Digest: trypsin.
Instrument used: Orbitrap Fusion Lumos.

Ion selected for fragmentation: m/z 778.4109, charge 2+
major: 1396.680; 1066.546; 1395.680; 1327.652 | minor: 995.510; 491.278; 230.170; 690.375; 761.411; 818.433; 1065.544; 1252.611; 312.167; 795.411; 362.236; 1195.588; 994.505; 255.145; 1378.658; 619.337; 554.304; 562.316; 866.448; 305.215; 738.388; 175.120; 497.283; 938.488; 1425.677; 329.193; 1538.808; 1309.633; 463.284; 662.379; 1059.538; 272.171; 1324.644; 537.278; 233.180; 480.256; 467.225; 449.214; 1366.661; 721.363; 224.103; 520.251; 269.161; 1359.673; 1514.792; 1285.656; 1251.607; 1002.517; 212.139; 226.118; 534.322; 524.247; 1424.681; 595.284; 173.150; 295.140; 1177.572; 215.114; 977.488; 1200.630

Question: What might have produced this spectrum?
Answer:
1. [TMTpro]-GEAGAAGPSGPAGPR [0.99]

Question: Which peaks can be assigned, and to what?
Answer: 491.278 = b2 | 690.375 = b5 | 761.411 = b6 | 818.433 = b7 | 1065.544 = y13 | 312.167 = y3-NH3 | 795.411 = y9 | 362.236 = b1 | 994.505 = y12 | 255.145 = y2-NH3 | 619.337 = b4 | 554.304 = y6 | 562.316 = b3 | 866.448 = y10 | 305.215 = cleaved tag | 738.388 = y8 | 175.120 = y1 | 497.283 = y5 | 329.193 = y3 | 463.284 = a2 | 662.379 = a5 | 1059.538 = b10 | 272.171 = y2 | 537.278 = y6-NH3 | 480.256 = y5-NH3 | 467.225 = int(PSGPAG) | 721.363 = y8-NH3 | 1002.517 = b9 | 226.118 = int(AGP) | 534.322 = a3 | 977.488 = y12-NH3

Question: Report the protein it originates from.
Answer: Collagen alpha-2(I) chain (Col1a2, Q01149), residues 700 to 714.

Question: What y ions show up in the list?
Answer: y1, y2, y3, y5, y6, y8, y9, y10, y12 and y13.